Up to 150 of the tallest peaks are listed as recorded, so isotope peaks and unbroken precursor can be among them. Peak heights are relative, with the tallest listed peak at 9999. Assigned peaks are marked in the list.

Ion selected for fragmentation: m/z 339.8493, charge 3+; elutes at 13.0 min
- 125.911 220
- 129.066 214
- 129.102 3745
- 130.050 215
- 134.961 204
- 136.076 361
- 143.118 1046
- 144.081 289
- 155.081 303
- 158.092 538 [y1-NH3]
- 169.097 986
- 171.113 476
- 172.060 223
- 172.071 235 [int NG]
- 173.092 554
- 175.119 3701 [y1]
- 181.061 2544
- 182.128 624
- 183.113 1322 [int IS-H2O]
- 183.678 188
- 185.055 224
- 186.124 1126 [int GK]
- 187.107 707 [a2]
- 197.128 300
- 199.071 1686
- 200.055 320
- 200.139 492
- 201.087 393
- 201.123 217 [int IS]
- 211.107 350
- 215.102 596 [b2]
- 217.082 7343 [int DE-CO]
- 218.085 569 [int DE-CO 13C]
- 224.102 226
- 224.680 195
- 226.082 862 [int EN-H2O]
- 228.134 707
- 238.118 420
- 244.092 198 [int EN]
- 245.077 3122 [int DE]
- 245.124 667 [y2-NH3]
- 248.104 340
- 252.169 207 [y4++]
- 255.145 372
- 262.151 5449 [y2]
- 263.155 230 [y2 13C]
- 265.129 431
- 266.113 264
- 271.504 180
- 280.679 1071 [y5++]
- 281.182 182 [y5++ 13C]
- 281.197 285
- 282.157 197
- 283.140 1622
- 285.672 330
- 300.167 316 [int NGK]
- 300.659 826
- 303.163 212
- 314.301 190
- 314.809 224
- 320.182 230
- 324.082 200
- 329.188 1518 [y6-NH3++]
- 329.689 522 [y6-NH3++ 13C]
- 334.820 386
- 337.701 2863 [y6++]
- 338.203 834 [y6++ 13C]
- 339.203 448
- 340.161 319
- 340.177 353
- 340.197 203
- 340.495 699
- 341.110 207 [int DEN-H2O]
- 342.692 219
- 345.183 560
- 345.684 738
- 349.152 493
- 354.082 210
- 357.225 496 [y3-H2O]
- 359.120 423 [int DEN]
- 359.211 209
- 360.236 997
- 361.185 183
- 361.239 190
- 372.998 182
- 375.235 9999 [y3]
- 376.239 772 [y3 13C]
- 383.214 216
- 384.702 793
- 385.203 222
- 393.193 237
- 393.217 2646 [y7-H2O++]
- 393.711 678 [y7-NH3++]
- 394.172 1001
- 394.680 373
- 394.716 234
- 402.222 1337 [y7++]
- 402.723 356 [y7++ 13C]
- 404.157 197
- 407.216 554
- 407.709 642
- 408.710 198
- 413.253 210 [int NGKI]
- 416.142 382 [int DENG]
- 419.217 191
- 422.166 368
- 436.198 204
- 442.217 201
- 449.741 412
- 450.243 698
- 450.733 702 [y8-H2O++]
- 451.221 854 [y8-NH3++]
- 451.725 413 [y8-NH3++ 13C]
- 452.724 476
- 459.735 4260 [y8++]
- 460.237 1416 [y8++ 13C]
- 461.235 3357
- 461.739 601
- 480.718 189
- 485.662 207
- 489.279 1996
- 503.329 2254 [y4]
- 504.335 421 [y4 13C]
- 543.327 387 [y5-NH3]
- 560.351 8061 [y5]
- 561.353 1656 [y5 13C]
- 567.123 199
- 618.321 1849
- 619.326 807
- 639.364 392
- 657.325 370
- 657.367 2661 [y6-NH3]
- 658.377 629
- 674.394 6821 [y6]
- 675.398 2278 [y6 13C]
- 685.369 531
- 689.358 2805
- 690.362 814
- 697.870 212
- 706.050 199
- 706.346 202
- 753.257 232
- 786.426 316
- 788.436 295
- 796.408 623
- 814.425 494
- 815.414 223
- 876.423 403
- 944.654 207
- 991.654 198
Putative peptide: VDENGKISR
Assignment confidence: very high
PTMs: none | Elemental formula: C41H72N14O16 | Theoretical neutral mass: 1016.5251 Da | Error: +1.0 ppm | Share of listed intensity explained: 60% | Taxon: Homo sapiens

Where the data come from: The sample originates from Homo sapiens. Conditions of this sample: clinical group: histologically normal; time: fetal; material: gut; extract: basic reversed-phase peptide fractionation; method: basic reversed-phase fractionation, LTQ Orbitrap Elite; fraction: 05. Proteins were subjected to digestion with trypsin. The fragmentation method was HCD.